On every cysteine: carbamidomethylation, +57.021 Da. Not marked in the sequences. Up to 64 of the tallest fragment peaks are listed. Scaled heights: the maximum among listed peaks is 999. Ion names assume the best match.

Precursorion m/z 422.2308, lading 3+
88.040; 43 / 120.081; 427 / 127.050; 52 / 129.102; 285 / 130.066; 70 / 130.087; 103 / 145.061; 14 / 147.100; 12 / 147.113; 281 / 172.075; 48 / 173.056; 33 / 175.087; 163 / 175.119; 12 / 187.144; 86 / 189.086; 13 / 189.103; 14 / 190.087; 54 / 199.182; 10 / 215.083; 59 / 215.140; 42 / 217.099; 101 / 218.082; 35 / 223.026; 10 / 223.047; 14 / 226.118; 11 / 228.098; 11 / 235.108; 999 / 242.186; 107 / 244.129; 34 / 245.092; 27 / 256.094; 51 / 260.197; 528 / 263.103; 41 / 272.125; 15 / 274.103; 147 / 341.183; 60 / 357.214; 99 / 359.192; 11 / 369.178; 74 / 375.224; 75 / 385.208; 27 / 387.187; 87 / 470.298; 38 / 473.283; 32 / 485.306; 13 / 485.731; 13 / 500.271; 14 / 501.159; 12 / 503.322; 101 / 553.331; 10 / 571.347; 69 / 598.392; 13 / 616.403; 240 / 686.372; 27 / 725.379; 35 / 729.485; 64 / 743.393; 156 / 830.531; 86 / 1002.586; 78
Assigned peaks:
mz,ion
235.11,a2
260.20,y2
120.08,imm(F)
129.10,y1-H2O
147.11,y1
616.40,y5
274.10,int GDT
242.19,y2-H2O
130.09,y1-NH3
503.32,y4
357.21,y3-H2O
387.19,int GDTI
187.14,int TI-CO
830.53,y7
1002.59,y9
375.22,y3
729.49,y6
256.09,int GDT-H2O
88.04,a1
215.14,int TI
263.10,b2
470.30,int IIKD
244.13,int KD
173.06,int GD
473.28,y8++
245.09,b2-H2O
145.06,int GD-CO
485.31,y4-H2O
598.39,y5-H2O
Peptide matches:
1. DFGDTIIKDIK - 99%
PTMs: none
Formula: C57H93N13O19
Precursor error: -0.4 ppm
Share of listed intensity explained: 78%
Backbone bonds with an ion: 9 of 10
Source protein: Endothelin-converting enzyme (BJF96_g6843, A0A444RT65)
Species: Verticillium dahliae
Measured neutral mass: 1263.671 Da

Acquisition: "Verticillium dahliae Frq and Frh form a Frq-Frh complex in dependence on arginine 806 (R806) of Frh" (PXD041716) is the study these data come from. Organism: Verticillium dahliae JR2. Sample conditions: strain: JR2; material: mycelium; medium: simulated xylem medium; time: 2 days; extract: GFP pull-down eluate. Digestion: trypsin. Acquired on Q Exactive HF. Note that fragments of known charge are reported as if singly charged.